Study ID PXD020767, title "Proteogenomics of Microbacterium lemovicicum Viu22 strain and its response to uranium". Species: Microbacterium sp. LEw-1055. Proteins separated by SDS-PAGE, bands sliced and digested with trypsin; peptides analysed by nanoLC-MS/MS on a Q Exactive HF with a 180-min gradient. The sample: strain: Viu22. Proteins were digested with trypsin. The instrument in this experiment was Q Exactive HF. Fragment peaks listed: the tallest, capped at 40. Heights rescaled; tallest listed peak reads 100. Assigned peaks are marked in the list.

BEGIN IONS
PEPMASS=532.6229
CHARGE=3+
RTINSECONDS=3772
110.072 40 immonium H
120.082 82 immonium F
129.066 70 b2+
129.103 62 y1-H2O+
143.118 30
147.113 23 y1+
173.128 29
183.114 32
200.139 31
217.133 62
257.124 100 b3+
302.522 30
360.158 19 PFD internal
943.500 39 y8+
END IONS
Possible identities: {"GAQVLSPFDAVHVQK": "probable, 90%"}
Formula: C72H114N20O21; Calculated monoisotopic mass: 1594.8467 Da; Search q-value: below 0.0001; Neutral mass: 1594.847 Da